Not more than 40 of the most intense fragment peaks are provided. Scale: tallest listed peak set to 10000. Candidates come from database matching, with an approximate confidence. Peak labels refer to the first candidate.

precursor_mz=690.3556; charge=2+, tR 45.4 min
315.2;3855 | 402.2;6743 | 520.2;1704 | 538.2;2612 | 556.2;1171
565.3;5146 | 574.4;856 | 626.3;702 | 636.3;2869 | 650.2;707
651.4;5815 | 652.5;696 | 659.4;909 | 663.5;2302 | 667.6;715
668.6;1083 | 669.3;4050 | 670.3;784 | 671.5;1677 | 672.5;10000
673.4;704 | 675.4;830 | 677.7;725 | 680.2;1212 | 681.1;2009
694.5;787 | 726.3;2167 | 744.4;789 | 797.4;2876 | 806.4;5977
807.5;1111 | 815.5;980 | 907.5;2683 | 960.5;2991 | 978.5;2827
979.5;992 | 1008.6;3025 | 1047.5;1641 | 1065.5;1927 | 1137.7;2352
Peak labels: 315.2 y3 +PAK, 402.2 y4 +S, 565.3 y5 +Y, 636.3 y6 +A, 806.4 y8 +LG, 907.5 y9 +T, 1008.6 y10 +T, 1137.7 y11 +E, 626.3 y12++ +L, 574.4 b5, 744.4 b7 +LG, 815.5 b8 +A, 978.5 b9 +Y, 1065.5 b10 +S, 675.4 y7-H2O, 556.2 b5-H2O, 669.3 b6-H2O, 726.3 b7-H2O, 797.4 b8-H2O, 960.5 b9-H2O, 1047.5 b10-H2O, 670.3 b6-H2O 13C, 807.5 y8 13C, 979.5 b9 13C
Matches:
  ELETTLGAYSPAK, near certain
Molecular formula: C61H98N14O22 | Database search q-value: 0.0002 | Neutral mass: 1378.697 Da | Residues whose order the peaks leave open: L6-G7, P11-K13

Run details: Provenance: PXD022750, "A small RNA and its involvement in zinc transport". The sample was prepared from Haloferax volcanii. Recorded for this sample: strain: H66; genotype: wild type; material: cells; extract: cytosolic fraction; medium: Hv-Ca medium with uracil; time: exponential phase (OD650 0.6-0.74). Digestion enzyme: trypsin. Tandem mass spectra were obtained on LTQ Orbitrap Velos by means of CID fragmentation. Fragment m/z values are accurate only to about 0.5.